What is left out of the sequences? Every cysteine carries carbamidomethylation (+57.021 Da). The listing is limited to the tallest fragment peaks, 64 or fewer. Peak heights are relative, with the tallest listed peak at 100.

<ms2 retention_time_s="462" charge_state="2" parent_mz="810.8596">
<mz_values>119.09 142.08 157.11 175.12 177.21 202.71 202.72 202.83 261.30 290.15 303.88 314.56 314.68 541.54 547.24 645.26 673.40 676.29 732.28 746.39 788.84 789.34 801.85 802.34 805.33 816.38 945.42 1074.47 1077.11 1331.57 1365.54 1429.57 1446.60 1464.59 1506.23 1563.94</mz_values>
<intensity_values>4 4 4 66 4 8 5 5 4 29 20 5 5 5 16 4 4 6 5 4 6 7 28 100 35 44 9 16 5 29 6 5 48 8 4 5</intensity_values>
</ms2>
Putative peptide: RVSTQEDEEQEN(deam)R [firm, 99%]
Theoretical neutral mass: 1619.7023 Da; Error: +1.4 ppm; Intensity explained: 80%; Cleavages seen: 7 of 12; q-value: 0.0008; Protein's organism: Homo sapiens; Observed mass: 1619.705 Da
Annotated peaks:
175.12 y1
290.15 y2
547.24 y4
676.29 y5
805.33 y6
1365.54 y11
1464.59 y12
816.38 b7
945.42 b8
1074.47 b9
1331.57 b11
1446.60 b12
157.11 y1-H2O
1429.57 b12-NH3
801.85 prec-H2O++
802.34 prec-NH3++

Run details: Derived from Homo sapiens. The sample: material: right atrium biopsy; clinical group: mitral valve regurgitation; fraction: 5. Enzymatic digestion was performed using trypsin. Spectra were acquired by HCD fragmentation; the instrument was Q Exactive.